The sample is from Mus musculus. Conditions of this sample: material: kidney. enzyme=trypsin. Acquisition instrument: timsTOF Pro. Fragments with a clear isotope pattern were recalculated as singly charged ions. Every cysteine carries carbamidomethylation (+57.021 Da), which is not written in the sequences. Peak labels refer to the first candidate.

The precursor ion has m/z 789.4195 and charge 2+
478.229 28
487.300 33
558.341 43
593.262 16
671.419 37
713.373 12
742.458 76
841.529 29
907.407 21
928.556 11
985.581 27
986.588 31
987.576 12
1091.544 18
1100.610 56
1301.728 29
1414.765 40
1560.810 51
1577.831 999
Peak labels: 1577.831 -> p, 742.458 -> y7, 1100.610 -> y11, 558.341 -> y5, 1414.765 -> y13, 671.419 -> y6, 487.300 -> y4, 986.588 -> y10 M+1, 841.529 -> y8, 478.229 -> b3, 985.581 -> y10, 907.407 -> b8, 1091.544 -> b10, 593.262 -> b4, 928.556 -> y9
Assignment: YNK(lac)DGSVAIASKPR [70%]
Measured neutral mass: 1576.824 Da